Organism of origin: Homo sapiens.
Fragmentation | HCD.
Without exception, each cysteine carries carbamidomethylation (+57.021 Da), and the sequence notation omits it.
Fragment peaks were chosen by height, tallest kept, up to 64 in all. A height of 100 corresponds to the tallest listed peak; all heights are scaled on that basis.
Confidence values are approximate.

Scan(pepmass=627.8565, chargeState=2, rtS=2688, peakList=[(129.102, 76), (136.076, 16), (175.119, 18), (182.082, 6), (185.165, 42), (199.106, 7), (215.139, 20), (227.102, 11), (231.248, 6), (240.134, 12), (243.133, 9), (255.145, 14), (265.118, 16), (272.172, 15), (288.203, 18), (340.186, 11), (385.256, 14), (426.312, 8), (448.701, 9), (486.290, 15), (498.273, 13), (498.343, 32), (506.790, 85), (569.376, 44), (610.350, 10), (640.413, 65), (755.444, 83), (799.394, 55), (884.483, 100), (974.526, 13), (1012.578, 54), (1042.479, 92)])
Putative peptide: LEKEDAALLPR
Probability correct: 99%
Precursor mass error: +0.4 ppm
Matched intensity: 56%
Protein: Killer cell lectin-like receptor subfamily G member 2 (KLRG2, A4D1S0)
Protein positions: 226-236
Residues whose order the peaks leave open: L1-E2
Fragment matches: 175.119 is y1, 215.139 is a2, 243.133 is b2, 255.145 is y2-NH3, 272.172 is y2, 385.256 is y3, 498.343 is y4, 506.790 is y9^2, 569.376 is y5, 640.413 is y6, 755.444 is y7, 884.483 is y8, 1012.578 is y9